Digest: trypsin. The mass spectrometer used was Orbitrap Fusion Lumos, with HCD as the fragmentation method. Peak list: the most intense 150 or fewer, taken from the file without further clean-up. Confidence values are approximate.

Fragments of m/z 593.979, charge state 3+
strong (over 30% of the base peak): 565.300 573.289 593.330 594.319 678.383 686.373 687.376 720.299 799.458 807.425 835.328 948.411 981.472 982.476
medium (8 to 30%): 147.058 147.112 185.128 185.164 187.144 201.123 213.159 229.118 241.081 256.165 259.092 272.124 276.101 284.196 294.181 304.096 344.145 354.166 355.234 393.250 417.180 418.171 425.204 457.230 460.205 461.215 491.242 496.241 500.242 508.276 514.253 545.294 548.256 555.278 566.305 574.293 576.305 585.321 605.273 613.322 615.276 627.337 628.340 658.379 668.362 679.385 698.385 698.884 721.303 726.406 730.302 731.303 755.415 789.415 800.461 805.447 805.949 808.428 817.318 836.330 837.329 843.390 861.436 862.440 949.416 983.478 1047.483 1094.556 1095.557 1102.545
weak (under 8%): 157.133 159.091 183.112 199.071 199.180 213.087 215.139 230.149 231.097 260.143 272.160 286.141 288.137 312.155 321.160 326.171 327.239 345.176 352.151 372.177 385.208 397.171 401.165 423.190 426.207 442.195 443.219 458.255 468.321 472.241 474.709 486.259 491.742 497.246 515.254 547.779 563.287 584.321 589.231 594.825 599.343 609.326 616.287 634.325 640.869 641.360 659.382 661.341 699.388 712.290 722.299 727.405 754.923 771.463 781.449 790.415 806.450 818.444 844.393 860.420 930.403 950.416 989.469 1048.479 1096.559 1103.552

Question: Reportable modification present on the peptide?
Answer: Yes, it carries propionamide on C8.

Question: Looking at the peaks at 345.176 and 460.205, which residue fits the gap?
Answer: The gap amounts to 115.029; the matching residue is aspartate (D) at residue mass 115.027.

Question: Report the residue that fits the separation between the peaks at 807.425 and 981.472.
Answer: Difference 174.047, in line with cysteine (C) with propionamide (residue mass 174.046).

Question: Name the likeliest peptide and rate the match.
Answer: TKDDIIIC[+71.0371]EIGDVFK
Probability: 90%

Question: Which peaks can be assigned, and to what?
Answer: 147.11 y1 | 294.18 y2 | 393.25 y3 | 508.28 y4 | 565.30 y5 | 678.38 y6 | 807.43 y7 | 981.47 y8 | 491.24 y8^2 | 1094.56 y9 | 547.78 y9^2 | 230.15 b2 | 345.18 b3 | 460.21 b4 | 573.29 b5 | 686.37 b6 | 799.46 b7 | 1102.55 b9 | 789.42 y7-H2O | 442.20 b4-H2O | 555.28 b5-H2O | 668.36 b6-H2O | 781.45 b7-H2O | 545.29 a5 | 658.38 a6 | 771.46 a7 | 201.12 internal DI-CO | 229.12 internal DI | 260.14 internal IC[+71.0371]-CO | 272.12 internal GDV | 276.10 internal C[+71.0371]E-CO | 286.14 internal IGD | 288.14 internal IC[+71.0371] | 304.10 internal C[+71.0371]E | 344.15 internal DDI | 385.21 internal IGDV | 417.18 internal IC[+71.0371]E | 457.23 internal DDII | 472.24 internal KDDI | 491.74 y8^2 isotope | 566.31 y5 isotope | 574.29 b5 isotope | 659.38 a6 isotope | 679.39 y6 isotope | 687.38 b6 isotope | 790.42 y7-H2O isotope | 800.46 b7 isotope | 808.43 y7 isotope | 982.48 y8 isotope | 983.48 y8 2nd isotope | 1095.56 y9 isotope | 1096.56 y9 2nd isotope | 1103.55 b9 isotope

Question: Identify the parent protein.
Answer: Sorting and assembly machinery component 50 homolog (SAMM50, Q9Y512), residues 58 to 72.

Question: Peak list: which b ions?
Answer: b2, b3, b4, b5, b6, b7 and b9.